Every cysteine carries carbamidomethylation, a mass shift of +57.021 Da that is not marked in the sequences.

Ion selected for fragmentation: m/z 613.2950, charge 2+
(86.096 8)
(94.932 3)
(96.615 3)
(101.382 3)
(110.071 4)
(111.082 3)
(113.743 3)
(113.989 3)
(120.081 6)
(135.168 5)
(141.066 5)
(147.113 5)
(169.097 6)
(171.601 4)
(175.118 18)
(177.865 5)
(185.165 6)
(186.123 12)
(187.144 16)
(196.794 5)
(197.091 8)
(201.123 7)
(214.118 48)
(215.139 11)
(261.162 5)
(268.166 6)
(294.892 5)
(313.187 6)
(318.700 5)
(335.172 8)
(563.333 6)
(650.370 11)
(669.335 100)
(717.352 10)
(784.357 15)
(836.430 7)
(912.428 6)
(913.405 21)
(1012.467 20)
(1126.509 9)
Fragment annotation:
* 175.118 = y1 +R
* 669.335 = y5
* 335.172 = y5(2+)
* 784.357 = y6 +D
* 913.405 = y7 +Q[Deamidated]
* 1012.467 = y8 +V
* 1126.509 = y9 +N
* 214.118 = b2 +VN
* 313.187 = b3 +V
* 197.091 = b2-NH3
* 186.123 = a2
* 120.081 = imm. F
Candidate: VNVQ[Deamidated]DPYSFR
How sure: confident
Theoretical neutral mass: 1224.5775 Da | Error: -1.7 ppm | Matched intensity: 62%

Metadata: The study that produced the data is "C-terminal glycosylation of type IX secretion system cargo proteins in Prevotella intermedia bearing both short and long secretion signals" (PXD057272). The sample under study is from Prevotella intermedia ATCC 25611 = DSM 20706. Conditions of this sample: strain: ATCC 25611; medium: brain-heart infusion and tryptic soy broth with hemin, vitamin K and cysteine; time: 24 h growth. The peptides result from digestion with trypsin. What were the spectra measured on? Orbitrap Fusion Lumos.